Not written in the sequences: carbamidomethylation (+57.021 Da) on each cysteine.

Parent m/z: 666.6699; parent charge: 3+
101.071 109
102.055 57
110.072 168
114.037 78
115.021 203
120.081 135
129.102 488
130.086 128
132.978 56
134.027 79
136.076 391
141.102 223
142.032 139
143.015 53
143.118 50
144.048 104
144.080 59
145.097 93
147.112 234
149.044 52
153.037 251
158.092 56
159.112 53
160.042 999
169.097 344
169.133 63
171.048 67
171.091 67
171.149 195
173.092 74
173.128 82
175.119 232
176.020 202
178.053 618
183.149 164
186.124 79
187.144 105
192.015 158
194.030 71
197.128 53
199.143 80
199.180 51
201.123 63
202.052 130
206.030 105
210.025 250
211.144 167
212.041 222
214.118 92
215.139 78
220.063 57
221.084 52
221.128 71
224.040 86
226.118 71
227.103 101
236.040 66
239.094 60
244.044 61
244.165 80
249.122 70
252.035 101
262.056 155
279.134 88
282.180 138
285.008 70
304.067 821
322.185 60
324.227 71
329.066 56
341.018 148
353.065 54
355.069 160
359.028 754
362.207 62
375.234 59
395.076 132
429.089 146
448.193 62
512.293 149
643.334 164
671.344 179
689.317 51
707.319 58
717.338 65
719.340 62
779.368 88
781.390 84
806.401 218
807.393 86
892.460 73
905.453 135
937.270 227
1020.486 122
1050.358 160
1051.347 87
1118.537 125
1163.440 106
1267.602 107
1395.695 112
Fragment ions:
175.119	y1
375.234	y3
512.293	y4
643.334	y5
806.401	y6
1267.602	y11
1395.695	y12
173.092	b2
905.453	b9
158.092	y1-NH3
145.097	a2
110.072	imm. H
136.076	imm. Y
What it could be:
#1 ATLTTDKSSSTVYMHLSR - high
Modifications: none; Formula: C84H140N24O30S; Calculated monoisotopic mass: 1996.9888 Da; Precursor mass error: -0.5 ppm; Cleavages seen: 9 of 17; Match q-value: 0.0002; Protein's organism: Mus musculus; Residues the ladder does not order: A1-T2, L3-D6, S10-V12, L16-S17

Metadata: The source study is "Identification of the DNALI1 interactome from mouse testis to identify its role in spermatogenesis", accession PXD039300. The specimen is from Mus musculus. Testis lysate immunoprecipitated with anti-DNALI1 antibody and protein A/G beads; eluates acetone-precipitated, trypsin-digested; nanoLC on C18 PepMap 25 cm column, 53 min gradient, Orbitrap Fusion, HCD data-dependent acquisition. Sample details: material: testis; genotype: Dnali1 knockout; treatment: anti-DNALI1 immunoprecipitation; extract: anti-DNALI1 immunoprecipitate; method: Orbitrap Fusion HCD DDA. The protease used was trypsin. Fragment peaks have been charge-reduced to 1+ wherever their charge could be determined.